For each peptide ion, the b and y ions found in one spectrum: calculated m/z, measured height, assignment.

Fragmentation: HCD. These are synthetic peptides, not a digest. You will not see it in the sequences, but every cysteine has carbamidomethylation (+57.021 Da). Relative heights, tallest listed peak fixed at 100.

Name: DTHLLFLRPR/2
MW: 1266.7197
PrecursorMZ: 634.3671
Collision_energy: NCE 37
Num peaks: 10
175.12 100 y1
217.08 5 b2
272.17 11 y2
354.14 22 b3
467.22 12 b4
526.33 11 y8 2+
576.85 24 y9 2+
688.43 7 y5
801.51 12 y6
914.59 6 y7

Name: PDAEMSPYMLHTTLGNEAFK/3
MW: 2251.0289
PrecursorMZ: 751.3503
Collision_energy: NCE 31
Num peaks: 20
147.11 52 y1
213.09 100 b2
284.12 55 b3
294.18 34 y2
413.17 34 b4
631.24 16 b6
665.33 29 y6
811.41 62 y14 2+
854.92 29 y15 2+
879.46 38 y8
891.36 13 b8
920.44 22 y16 2+
980.50 52 y9
1020.48 18 y18 2+
1022.40 12 b9
1117.56 60 y10
1230.65 25 y11
1361.69 15 y12
1621.80 18 y14
1708.84 14 y15

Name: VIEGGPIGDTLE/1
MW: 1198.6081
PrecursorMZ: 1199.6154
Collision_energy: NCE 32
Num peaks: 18
213.16 26 b2
261.14 14 y2
342.20 8 b3
362.19 5 y3
399.22 4 b4
456.25 43 b5
534.24 10 y5
553.30 60 b6
647.32 6 y6
666.38 25 b7
723.40 10 b8
744.38 100 y7
801.40 31 y8
838.43 10 b9
858.42 9 y9
939.48 11 b10
987.46 7 y10
1052.56 3 b11

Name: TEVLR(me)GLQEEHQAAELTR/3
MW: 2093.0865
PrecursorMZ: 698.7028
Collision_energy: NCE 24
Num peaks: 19
175.12 6 y1
330.17 6 b3
389.25 9 y3
463.25 22 y8 2+
518.29 9 y4
527.77 39 y9 2+
585.31 8 b10 2+
589.33 20 y5
653.84 65 b11 2+
660.37 69 y6
717.87 100 b12 2+
753.39 36 b13 2+
788.43 61 y7
788.91 9 b14 2+
853.43 24 b15 2+
882.97 8 y15 2+
925.48 18 y8
1040.57 12 b9
1169.62 39 b10

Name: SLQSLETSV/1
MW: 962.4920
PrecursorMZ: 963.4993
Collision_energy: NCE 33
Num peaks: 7
201.12 100 b2
205.12 19 y2
306.17 15 y3
329.18 88 b3
416.21 67 b4
529.30 11 b5
658.34 12 b6

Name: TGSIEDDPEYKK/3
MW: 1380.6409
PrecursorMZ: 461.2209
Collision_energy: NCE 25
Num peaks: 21
147.11 5 y1
159.08 32 b2
219.64 2 y3 2+
246.11 11 b3
275.21 3 y2
332.69 100 y5 2+
359.19 4 b4
390.20 12 y6 2+
438.27 9 y3
447.71 7 y7 2+
488.24 3 b5
512.24 28 y8 2+
567.31 4 y4
568.78 22 y9 2+
612.29 46 y10 2+
640.80 45 y11 2+
664.37 20 y5
718.29 5 b7
779.39 4 y6
894.42 7 y7
1023.46 11 y8

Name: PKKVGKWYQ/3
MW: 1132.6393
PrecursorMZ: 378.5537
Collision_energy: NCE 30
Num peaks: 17
147.08 100 y1
177.63 4 b3 2+
226.15 44 b2
227.16 15 b4 2+
310.14 13 y2
319.72 9 b6 2+
354.25 10 b3
412.76 36 b7 2+
453.32 10 b4
494.29 33 b8 2+
518.80 18 y8 2+
624.31 5 y4
638.43 10 b6
681.34 13 y5
780.40 12 y6
824.51 6 b7
908.50 6 y7

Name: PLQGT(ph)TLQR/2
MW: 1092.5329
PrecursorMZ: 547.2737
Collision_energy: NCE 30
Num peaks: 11
175.12 29 y1
211.14 100 b2
303.18 21 y2
339.20 61 b3
396.22 7 b4
416.26 19 y3
442.21 17 y7 2+
517.31 46 y4
755.34 42 y6
883.40 19 y7
996.49 37 y8

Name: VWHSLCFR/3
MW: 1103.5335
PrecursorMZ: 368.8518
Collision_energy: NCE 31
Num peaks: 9
175.12 19 y1
322.19 15 y2
410.20 36 y6 2+
423.21 7 b3
482.22 26 y3
503.24 3 y7 2+
595.30 22 y4
682.33 100 y5
819.39 17 y6

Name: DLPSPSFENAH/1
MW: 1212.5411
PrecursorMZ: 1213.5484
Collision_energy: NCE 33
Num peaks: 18
156.08 57 y1
227.11 19 y2
229.12 6 b2
326.17 8 b3
341.16 41 y3
413.20 4 b4
470.20 30 y4
597.29 2 b6
617.27 26 y5
704.30 9 y6
744.36 3 b7
801.35 100 y7
873.40 4 b8
888.38 14 y8
985.44 57 y9
987.44 2 b9
1058.48 9 b10
1098.52 16 y10